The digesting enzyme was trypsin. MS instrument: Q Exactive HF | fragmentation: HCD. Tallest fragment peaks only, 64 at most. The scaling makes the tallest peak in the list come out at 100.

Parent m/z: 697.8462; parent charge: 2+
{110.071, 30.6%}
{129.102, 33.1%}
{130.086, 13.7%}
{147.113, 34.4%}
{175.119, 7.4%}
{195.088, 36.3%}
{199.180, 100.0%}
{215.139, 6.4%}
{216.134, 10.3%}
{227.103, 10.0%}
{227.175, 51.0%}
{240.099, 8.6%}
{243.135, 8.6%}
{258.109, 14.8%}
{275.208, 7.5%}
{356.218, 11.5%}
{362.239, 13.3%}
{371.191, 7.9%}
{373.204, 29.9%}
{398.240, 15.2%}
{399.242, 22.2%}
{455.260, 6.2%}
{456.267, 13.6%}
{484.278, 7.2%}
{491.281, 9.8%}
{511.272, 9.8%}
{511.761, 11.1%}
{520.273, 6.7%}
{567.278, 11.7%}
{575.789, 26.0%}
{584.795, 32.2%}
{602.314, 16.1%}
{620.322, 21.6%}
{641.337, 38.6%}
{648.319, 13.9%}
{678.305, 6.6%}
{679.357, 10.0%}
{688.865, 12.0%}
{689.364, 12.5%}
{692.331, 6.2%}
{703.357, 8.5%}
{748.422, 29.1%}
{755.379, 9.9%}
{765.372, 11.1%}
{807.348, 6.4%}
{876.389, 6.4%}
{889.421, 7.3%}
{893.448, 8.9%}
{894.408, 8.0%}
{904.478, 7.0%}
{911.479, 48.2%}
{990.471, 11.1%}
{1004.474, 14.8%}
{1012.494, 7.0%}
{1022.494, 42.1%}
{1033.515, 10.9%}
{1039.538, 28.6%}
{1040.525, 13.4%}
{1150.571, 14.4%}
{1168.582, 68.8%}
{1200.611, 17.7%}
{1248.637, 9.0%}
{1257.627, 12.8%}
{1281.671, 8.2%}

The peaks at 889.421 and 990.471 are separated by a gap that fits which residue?
Here the gap is 101.050, a match for threonine (T) with its residue mass of 101.048.

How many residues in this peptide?
Number of residues: 14.

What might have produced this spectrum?
- HGPLTADGTTAPEK: 0.99

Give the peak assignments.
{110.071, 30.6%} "H immonium"
{129.102, 33.1%} "y1-H2O"
{130.086, 13.7%} "y1-NH3"
{147.113, 34.4%} "y1"
{175.119, 7.4%} "unassigned"
{195.088, 36.3%} "b2"
{199.180, 100.0%} "unassigned"
{215.139, 6.4%} "unassigned"
{216.134, 10.3%} "unassigned"
{227.103, 10.0%} "unassigned"
{227.175, 51.0%} "unassigned"
{240.099, 8.6%} "unassigned"
{243.135, 8.6%} "unassigned"
{258.109, 14.8%} "unassigned"
{275.208, 7.5%} "unassigned"
{356.218, 11.5%} "unassigned"
{362.239, 13.3%} "unassigned"
{371.191, 7.9%} "internal TTAP"
{373.204, 29.9%} "y3"
{398.240, 15.2%} "unassigned"
{399.242, 22.2%} "unassigned"
{455.260, 6.2%} "unassigned"
{456.267, 13.6%} "unassigned"
{484.278, 7.2%} "unassigned"
{491.281, 9.8%} "unassigned"
{511.272, 9.8%} "unassigned"
{511.761, 11.1%} "unassigned"
{520.273, 6.7%} "unassigned"
{567.278, 11.7%} "unassigned"
{575.789, 26.0%} "unassigned"
{584.795, 32.2%} "unassigned"
{602.314, 16.1%} "unassigned"
{620.322, 21.6%} "y13-H2O++"
{641.337, 38.6%} "unassigned"
{648.319, 13.9%} "unassigned"
{678.305, 6.6%} "unassigned"
{679.357, 10.0%} "unassigned"
{688.865, 12.0%} "unassigned"
{689.364, 12.5%} "unassigned"
{692.331, 6.2%} "b7"
{703.357, 8.5%} "y7"
{748.422, 29.1%} "unassigned"
{755.379, 9.9%} "unassigned"
{765.372, 11.1%} "unassigned"
{807.348, 6.4%} "unassigned"
{876.389, 6.4%} "unassigned"
{889.421, 7.3%} "y9"
{893.448, 8.9%} "unassigned"
{894.408, 8.0%} "unassigned"
{904.478, 7.0%} "unassigned"
{911.479, 48.2%} "unassigned"
{990.471, 11.1%} "y10"
{1004.474, 14.8%} "b11-H2O"
{1012.494, 7.0%} "unassigned"
{1022.494, 42.1%} "b11"
{1033.515, 10.9%} "unassigned"
{1039.538, 28.6%} "unassigned"
{1040.525, 13.4%} "unassigned"
{1150.571, 14.4%} "unassigned"
{1168.582, 68.8%} "unassigned"
{1200.611, 17.7%} "y12"
{1248.637, 9.0%} "unassigned"
{1257.627, 12.8%} "y13"
{1281.671, 8.2%} "unassigned"
Likely interfering peptide: LLEQYKEESKK/2 at m/z 697.88, with b2 227.175, y2 275.208, b3 356.218, y3 362.239, b4 484.278, y4 491.281, y6 748.422, b7 904.478, y7 911.479, b8 1033.515, y8 1039.538, y9 1168.582, b10 1248.637, y10 1281.671